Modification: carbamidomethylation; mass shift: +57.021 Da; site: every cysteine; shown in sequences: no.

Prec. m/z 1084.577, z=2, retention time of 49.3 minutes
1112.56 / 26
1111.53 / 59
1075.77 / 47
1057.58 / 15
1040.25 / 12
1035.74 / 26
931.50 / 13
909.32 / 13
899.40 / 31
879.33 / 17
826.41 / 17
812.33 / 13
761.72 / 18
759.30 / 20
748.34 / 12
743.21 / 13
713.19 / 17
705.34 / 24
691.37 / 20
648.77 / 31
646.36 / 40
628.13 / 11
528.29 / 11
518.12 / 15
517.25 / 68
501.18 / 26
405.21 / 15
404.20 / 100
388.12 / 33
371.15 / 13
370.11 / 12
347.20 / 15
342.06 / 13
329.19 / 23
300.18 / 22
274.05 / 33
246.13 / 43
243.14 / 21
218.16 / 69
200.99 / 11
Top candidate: CLNLLERPDQGLIEIGEAK, very high
Theoretical neutral mass: 2167.1307 Da
Backbone bonds with an ion: 13 of 18
Protein: Probable amino-acid import ATP-binding protein YxeO (yxeO, P54954)
Precursor neutral mass: 2167.139 Da
Order not fixed by the main ion series: C1-L2, L5-E6, P8-D9, Q10-G11, A18-K19
Peak identities: [(218.16, "y2"), (347.20, "y3"), (404.20, "y4"), (517.25, "y5"), (646.36, "y6"), (759.30, "y7"), (1057.58, "y10"), (274.05, "b2"), (388.12, "b3"), (501.18, "b4"), (743.21, "b6"), (899.40, "b7"), (1111.53, "b9"), (648.77, "b11^2"), (705.34, "b12^2"), (826.41, "b14^2"), (200.99, "y2-NH3"), (329.19, "y3-H2O"), (370.11, "b3-H2O"), (371.15, "b3-NH3"), (246.13, "a2"), (1075.77, "prec-H2O^2"), (405.21, "y4 13C"), (518.12, "y5 13C"), (1112.56, "b9 13C")]

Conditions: The biological source of the sample is Bacillus subtilis subsp. subtilis NCIB 3610 = ATCC 6051 = DSM 10. The sample: strain: NCIB 3610; material: pellicle biofilm cells; time: 28 h. Digestion of the proteins employed trypsin. Fragmentation by HCD. Fragments were measured at unit resolution, so match them within 0.5 m/z.